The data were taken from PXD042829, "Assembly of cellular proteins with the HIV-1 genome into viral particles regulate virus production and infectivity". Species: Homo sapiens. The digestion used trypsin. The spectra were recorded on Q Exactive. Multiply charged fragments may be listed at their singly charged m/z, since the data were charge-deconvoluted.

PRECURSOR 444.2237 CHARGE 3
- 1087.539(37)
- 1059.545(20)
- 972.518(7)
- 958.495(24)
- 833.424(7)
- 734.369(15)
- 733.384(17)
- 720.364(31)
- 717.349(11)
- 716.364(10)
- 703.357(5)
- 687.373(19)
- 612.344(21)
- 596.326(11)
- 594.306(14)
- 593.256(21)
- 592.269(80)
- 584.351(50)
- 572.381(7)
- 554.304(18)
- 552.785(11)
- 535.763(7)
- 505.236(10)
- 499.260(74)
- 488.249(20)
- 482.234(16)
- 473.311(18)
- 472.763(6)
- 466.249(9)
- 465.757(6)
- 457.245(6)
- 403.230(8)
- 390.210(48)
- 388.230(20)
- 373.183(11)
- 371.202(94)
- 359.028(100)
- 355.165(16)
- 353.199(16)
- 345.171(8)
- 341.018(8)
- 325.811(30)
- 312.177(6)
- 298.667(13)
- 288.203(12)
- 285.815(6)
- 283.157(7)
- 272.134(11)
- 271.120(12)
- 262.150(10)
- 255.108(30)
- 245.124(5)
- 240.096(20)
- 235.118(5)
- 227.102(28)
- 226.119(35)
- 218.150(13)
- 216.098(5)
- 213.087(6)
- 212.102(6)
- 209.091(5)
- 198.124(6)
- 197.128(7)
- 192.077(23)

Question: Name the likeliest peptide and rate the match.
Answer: DRPARHPQEQP
Certainty: good

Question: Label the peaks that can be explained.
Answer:
212.10	b4-17^2
226.12	y2-18
227.10	y2-17
255.11	b2-17
272.13	b2
298.67	b5^2
355.17	y3-18
535.76	b9-17^2
596.33	b5
716.36	b6-17
733.38	b6
958.50	b8
1059.55	a9
1087.54	b9

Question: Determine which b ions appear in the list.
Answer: b2, b5, b6, b8 and b9.

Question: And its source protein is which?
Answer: Proline-rich protein 4 (PRR4, Q16378), residues 122 to 132.

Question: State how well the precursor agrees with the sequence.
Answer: Theoretical m/z 444.2252; mass error -3.4 ppm.